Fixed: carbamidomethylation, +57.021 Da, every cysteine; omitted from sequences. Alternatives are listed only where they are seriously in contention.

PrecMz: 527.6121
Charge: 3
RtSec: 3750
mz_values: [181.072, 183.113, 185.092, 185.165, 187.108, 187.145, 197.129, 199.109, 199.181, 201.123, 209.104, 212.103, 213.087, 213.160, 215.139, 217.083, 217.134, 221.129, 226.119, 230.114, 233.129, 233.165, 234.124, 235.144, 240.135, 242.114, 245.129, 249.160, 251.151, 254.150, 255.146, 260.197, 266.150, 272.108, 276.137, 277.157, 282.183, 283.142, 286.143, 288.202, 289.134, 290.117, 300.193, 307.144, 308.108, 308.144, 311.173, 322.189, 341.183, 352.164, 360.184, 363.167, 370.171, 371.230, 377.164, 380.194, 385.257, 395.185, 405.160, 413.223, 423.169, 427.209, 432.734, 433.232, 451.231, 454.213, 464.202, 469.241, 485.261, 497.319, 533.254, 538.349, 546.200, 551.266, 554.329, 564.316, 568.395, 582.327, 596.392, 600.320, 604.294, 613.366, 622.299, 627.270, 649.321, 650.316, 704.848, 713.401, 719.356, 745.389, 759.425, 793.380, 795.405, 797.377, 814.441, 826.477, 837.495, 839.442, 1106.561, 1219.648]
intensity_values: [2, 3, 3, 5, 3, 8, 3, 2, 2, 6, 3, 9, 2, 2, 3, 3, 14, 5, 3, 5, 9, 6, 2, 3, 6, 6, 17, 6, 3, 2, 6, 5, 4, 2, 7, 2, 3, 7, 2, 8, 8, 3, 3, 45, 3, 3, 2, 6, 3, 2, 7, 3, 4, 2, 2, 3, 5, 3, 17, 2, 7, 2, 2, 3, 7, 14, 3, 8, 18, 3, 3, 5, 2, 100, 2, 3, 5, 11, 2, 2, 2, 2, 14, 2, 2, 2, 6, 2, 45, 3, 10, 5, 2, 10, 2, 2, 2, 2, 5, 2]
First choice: GATASVIYVPAPFCK [high]
Chemical formula: C73H113N17O20S | Monoisotopic mass: 1579.8069 Da | Precursor mass error: +4.8 ppm | Matched intensity: 59% | Cleavages seen: 6 of 14 | Neutral mass: 1579.814 Da | Order taken from the database: G1-T3, A4-V9, C14-K15
Fragment ions: 307.144 y2 | 454.213 y3 | 551.266 y4 | 276.137 y4++ | 622.299 y5 | 719.356 y6 | 360.184 y6++ | 230.114 b3 | 289.134 y2-H2O | 290.117 y2-NH3 | 533.254 y4-H2O | 212.103 b3-H2O | 283.142 b4-H2O | 370.171 b5-H2O | 469.241 b6-H2O | 582.327 b7-H2O | 745.389 b8-H2O | 185.165 internal VI-CO | 187.108 internal SV | 197.129 internal VP | 213.160 internal VI | 217.134 internal PF-CO | 245.129 internal PF | 249.160 internal IY-CO | 266.150 internal PAP | 277.157 internal IY | 282.183 internal SVI-H2O | 300.193 internal SVI | 308.108 internal FC | 371.230 internal ASVI | 405.160 internal PFC | 413.223 internal PAPF

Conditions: The sample: organism: Escherichia coli prey with Bdellovibrio bacteriovorus predator; strain: B. bacteriovorus HD100 Δbd0875 on E. coli S17-1; material: empty bdelloplasts enriched by Percoll gradient; genotype: predator deletion of bd0875 (MIDAS adhesin). Cleavage enzyme: trypsin. Instrument = Q Exactive; fragmentation = HCD.